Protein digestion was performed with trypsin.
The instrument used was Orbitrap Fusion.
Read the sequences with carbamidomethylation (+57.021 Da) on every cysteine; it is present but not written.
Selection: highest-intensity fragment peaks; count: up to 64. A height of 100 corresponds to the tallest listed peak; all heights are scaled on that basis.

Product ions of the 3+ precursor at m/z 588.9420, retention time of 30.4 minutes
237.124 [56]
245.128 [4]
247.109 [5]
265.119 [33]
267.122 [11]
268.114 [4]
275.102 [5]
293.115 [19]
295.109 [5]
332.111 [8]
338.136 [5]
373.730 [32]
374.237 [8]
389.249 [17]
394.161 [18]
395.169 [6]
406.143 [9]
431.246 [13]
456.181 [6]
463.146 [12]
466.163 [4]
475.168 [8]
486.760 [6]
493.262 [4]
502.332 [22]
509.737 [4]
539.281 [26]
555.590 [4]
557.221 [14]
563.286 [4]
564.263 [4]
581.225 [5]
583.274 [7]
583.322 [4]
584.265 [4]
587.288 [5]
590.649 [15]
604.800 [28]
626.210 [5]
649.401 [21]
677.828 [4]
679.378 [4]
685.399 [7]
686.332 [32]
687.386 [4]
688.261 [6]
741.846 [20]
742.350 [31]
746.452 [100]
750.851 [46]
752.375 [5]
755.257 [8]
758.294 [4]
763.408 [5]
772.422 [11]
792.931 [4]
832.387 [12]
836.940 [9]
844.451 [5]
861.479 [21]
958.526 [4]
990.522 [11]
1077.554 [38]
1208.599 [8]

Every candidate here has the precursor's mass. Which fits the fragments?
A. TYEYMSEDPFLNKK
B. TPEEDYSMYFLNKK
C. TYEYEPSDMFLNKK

A, namely TYEYMSEDPFLNKK.

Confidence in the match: very high
Peak annotations:
- 389.249: y3
- 502.332: y4
- 649.401: y5
- 746.452: y6
- 373.730: y6(2+)
- 861.479: y7
- 431.246: y7(2+)
- 990.522: y8
- 1077.554: y9
- 539.281: y9(2+)
- 1208.599: y10
- 604.800: y10(2+)
- 686.332: y11(2+)
- 750.851: y12(2+)
- 832.387: y13(2+)
- 265.119: b2
- 394.161: b3
- 557.221: b4
- 688.261: b5
- 844.451: y7-17
- 486.760: y8-18(2+)
- 741.846: y12-18(2+)
- 247.109: b2-18
- 237.124: a2
- 245.128: internal PF
- 275.102: internal YE-18
- 293.115: internal YE
- 295.109: internal YM
- 463.146: internal MSED
- 742.350: y12-18(2+)+i